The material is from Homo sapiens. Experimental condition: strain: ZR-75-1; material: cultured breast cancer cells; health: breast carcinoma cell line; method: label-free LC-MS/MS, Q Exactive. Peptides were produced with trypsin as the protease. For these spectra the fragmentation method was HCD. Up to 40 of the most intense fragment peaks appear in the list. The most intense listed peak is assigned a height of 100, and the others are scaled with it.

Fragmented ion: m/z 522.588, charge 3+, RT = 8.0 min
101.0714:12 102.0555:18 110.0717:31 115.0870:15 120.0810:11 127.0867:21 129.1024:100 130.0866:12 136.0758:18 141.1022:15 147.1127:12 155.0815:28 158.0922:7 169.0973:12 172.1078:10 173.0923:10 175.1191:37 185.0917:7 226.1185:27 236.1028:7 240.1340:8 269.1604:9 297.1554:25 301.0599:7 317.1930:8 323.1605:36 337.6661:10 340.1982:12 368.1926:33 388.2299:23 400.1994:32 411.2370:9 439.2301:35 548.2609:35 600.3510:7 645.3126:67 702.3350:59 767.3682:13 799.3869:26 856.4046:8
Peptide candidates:
1. APGAAAPSSGPGPC[Carbamidomethyl]AAAR (very high, 99%)
Modified residues: carbamidomethylation on C14 | Calculated monoisotopic mass: 1564.7416 Da | Protein's organism: Homo sapiens | Stretches of unproven order: A1-P2, P7-S9
Annotated peaks: y6 (645.31), y7 (702.34), y1 (175.12), y6++ (323.16), b6 (439.23), y5 (548.26), b5 (368.19), y8++ (400.20), internal PG (155.08), b3 (226.12), y8 (799.39), b4 (297.16), y4 (388.23), internal PG-CO (127.09), a2 (141.10), b10 (767.37), a5 (340.20), b2 (169.10), a4 (269.16), a6 (411.24), y9 (856.40), internal AAP (240.13), y3 (317.19), internal PS (185.09), y1-NH3 (158.09)